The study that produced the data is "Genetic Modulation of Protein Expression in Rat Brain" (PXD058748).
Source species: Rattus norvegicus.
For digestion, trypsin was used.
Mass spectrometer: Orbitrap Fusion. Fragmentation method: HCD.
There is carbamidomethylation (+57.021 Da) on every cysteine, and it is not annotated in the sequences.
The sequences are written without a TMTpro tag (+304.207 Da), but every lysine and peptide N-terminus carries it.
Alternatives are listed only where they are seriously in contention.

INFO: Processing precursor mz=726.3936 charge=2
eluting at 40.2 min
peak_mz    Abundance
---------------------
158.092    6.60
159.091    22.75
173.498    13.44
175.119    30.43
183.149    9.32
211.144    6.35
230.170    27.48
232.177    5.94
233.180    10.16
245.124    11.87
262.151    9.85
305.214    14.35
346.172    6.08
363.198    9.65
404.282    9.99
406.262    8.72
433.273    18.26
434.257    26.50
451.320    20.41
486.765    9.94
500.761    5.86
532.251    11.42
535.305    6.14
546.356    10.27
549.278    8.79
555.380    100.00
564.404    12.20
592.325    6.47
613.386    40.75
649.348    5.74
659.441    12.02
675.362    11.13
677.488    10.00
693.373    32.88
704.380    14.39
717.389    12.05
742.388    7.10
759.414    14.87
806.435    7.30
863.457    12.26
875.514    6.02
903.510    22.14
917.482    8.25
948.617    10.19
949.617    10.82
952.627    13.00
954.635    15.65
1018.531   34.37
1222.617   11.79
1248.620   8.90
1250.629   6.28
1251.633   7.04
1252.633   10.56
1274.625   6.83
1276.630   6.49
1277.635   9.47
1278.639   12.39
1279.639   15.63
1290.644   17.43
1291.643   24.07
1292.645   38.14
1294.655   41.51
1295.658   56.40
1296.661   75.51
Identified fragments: 158.092 (y1-NH3), 159.091 (immonium W), 175.119 (y1), 245.124 (y2-NH3), 262.151 (y2), 305.214 (whole tag), 346.172 (y3-NH3), 363.198 (y3), 406.262 (a1), 434.257 (b1), 500.761 (y9-H2O++), 532.251 (y4-NH3), 535.305 (b2), 549.278 (y4), 592.325 (b3), 675.362 (b4-H2O), 693.373 (b4), 717.389 (parent-H2O++), 742.388 (y6-NH3), 759.414 (y6), 875.514 (a6), 903.510 (b6), 917.482 (y8), 1018.531 (y9)
Ranked matches:
  ETGTPIWTSR 99%
Molecular formula: C58[13C]7H103N15[15N]2O20; Monoisotopic mass: 1450.7741 Da; Explained intensity: 31%; Bond coverage: 8 of 9; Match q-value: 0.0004; From protein: Seizure 6-like protein (Sez6l, D4AD89); Location: 792-801; Observed mass: 1450.773 Da